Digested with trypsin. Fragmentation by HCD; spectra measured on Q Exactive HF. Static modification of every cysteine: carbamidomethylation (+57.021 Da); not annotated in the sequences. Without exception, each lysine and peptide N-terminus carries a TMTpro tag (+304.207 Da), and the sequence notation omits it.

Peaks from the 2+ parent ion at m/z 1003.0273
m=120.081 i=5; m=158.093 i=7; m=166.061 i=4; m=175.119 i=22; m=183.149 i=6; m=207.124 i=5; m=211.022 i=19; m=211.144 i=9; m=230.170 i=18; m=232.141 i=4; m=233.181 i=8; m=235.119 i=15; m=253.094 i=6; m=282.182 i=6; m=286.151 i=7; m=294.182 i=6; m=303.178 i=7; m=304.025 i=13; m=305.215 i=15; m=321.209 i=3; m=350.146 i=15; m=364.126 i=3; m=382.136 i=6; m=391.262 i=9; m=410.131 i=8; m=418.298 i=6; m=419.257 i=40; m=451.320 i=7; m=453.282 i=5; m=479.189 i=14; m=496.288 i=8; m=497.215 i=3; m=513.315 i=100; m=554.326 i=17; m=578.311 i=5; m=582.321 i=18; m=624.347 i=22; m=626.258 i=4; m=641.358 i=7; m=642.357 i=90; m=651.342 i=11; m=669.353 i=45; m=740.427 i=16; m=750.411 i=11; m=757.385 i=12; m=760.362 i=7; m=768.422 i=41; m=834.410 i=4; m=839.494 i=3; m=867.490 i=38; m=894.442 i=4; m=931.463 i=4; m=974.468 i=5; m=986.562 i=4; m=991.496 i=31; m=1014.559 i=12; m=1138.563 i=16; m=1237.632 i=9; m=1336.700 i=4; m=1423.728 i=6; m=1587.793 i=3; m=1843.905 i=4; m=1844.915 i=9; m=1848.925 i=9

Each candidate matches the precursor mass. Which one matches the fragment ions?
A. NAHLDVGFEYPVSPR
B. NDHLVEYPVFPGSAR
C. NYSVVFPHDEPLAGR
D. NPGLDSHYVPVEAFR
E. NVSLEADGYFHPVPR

Option C: NYSVVFPHDEPLAGR. Counting the matched b and y ions gives 3 for A, 2 for B, 18 for C, 2 for D and 2 for E.

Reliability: 99%
Ions assigned: {"120.081": "F immonium", "158.093": "y1-NH3", "175.119": "y1", "183.149": "PL-CO internal", "207.124": "PH-CO internal", "211.144": "PL internal", "232.141": "y2", "235.119": "PH internal", "253.094": "HD internal", "282.182": "PLA internal", "286.151": "y3-NH3", "303.178": "y3", "305.215": "intact tag", "350.146": "PHD internal", "364.126": "HDE-H2O internal", "382.136": "HDE internal", "391.262": "a1", "419.257": "b1", "479.189": "PHDE internal", "496.288": "y5-NH3", "497.215": "FPHD internal", "513.315": "y5", "554.326": "a2", "582.321": "b2", "624.347": "y6-H2O", "641.358": "a3", "642.357": "y6", "651.342": "b3-H2O", "669.353": "b3", "740.427": "a4", "750.411": "b4-H2O", "757.385": "y7", "768.422": "b4", "839.494": "a5", "867.490": "b5", "894.442": "y8", "974.468": "y9-NH3", "986.562": "a6", "991.496": "y9", "1014.559": "b6", "1138.563": "y10", "1237.632": "y11", "1336.700": "y12", "1423.728": "y13"}